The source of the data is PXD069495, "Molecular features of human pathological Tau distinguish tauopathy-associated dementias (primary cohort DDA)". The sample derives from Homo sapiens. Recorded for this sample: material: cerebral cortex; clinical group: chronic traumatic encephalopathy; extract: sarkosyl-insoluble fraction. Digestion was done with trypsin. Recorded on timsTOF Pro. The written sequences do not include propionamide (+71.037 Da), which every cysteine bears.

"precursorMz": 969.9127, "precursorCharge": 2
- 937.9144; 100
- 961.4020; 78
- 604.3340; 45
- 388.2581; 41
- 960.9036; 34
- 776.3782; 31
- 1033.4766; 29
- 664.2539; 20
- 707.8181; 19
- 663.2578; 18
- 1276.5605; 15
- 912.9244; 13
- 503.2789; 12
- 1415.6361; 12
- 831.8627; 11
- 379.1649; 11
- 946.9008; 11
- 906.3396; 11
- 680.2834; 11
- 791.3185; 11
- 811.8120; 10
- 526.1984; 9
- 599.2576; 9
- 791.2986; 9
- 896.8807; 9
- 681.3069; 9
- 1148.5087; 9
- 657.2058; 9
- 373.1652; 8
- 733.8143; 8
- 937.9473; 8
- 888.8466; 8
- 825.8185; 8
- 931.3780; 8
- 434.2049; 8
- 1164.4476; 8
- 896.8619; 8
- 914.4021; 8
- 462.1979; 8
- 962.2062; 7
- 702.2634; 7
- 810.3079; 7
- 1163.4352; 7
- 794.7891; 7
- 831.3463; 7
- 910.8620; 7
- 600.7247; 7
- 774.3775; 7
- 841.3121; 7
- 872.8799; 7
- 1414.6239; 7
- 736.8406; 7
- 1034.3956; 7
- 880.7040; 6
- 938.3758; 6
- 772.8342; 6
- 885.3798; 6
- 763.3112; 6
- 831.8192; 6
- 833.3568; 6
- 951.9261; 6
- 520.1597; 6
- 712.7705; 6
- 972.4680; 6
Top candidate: GGYTM[Oxidation]HQDQEGDTDAGLK
Est. probability: 99%
PTMs: oxidation on M5 | Molecular formula: C78H119N23O33S | Calculated mass: 1937.8061 Da | Intensity explained: 60% | Cleavages seen: 13 of 17 | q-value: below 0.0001 | Protein's organism: Homo sapiens | Order not shown by the fragments: G1-Y3, G11-D12, G16-L17
Peak labels: 379.1649 = b4, 388.2581 = y4, 462.1979 = b5-CH4SO, 503.2789 = y5, 526.1984 = b5, 599.2576 = b6-CH4SO, 604.3340 = y6, 663.2578 = b6, 776.3782 = y8, 791.3185 = b7, 811.8120 = b15^2, 831.3463 = y15^2, 896.8619 = b17^2, 906.3396 = b8, 937.9144 = p-CH4SO^2, 960.9036 = p-H2O^2, 961.4020 = p-NH3^2, 1033.4766 = y10, 1034.3956 = b9, 1148.5087 = y11, 1163.4352 = b10, 1164.4476 = b10 isotope, 1276.5605 = y12